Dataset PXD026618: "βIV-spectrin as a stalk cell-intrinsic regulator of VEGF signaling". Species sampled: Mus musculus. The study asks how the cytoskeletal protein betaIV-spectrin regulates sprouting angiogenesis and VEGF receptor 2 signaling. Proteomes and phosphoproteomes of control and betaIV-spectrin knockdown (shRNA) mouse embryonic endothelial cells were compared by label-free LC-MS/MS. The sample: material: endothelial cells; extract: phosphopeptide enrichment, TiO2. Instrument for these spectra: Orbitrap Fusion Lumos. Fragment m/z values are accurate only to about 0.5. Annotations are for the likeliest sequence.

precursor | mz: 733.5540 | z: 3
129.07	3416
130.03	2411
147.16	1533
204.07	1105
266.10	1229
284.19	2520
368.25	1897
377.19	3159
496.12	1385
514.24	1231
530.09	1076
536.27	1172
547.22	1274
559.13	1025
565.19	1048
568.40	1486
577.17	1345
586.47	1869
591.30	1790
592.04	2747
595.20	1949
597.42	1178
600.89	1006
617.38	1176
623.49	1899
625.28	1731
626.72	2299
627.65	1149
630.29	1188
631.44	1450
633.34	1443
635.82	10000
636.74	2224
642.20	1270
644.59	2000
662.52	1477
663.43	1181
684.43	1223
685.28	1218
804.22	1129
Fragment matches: no ion series assigned
Proposed sequence: none found
Observed mass: 2197.640 Da